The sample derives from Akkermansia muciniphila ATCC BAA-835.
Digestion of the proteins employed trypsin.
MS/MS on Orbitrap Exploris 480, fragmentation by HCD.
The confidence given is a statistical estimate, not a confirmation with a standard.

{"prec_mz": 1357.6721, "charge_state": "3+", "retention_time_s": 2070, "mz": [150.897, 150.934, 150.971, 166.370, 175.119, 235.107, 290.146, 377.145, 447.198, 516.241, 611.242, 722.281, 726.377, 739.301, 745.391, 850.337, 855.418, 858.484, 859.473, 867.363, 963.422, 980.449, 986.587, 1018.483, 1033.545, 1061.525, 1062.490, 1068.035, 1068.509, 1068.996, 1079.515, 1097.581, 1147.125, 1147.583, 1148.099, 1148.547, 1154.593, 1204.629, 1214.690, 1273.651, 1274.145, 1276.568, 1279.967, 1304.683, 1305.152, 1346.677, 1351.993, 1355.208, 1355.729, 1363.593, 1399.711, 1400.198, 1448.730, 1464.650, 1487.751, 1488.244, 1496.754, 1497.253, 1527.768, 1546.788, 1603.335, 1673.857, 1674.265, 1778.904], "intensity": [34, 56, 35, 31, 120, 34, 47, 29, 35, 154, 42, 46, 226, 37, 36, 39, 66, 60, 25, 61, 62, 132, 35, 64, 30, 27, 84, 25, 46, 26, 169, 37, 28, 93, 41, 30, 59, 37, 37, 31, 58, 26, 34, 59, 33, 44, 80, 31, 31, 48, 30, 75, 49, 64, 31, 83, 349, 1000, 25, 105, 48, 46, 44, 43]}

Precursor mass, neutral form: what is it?
Computed: 4069.994 Da. Method: (m/z − 1.00728) × 3.

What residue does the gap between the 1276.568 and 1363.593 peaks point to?
The residue matching the gap of 87.025 is serine (S), residue mass 87.032.

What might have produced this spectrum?
AYFNDGAQLVPPHDKAVIKEVNSLTSEEYEPLPEDR
Confidence in the match: very high

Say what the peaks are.
mz,ion
175.119,y1+
235.107,b2+
290.146,y2+
377.145,int(FND)
447.198,int(PPHD)
516.241,y4+
611.242,b5+
722.281,b7-NH3+
726.377,y6+
739.301,b7+
850.337,b8-NH3+
855.418,y7+
867.363,b8+
963.422,b9-NH3+
980.449,b9+
1018.483,y8+
1062.490,b10-NH3+
1079.515,b10+
1273.651,y22++
1274.145,y22++ isotope
1276.568,y10+
1351.993,p-NH3+++
1363.593,y11+
1464.650,y12+
1487.751,y26-H2O++
1488.244,y26-NH3++
1496.754,y26++
1497.253,y26++ isotope

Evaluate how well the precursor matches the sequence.
Computed m/z 1357.6709, giving +0.9 ppm error.

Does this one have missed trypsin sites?
2; cleavage was missed after K15 and K19.

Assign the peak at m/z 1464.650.
The ion y12+ gives the peak at m/z 1464.650; it corresponds to the last 12 residues (TSEEYEPLPEDR), charge 1+.

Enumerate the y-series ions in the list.
y1, y2, y4, y6, y7, y8, y10, y11, y12, y22 and y26.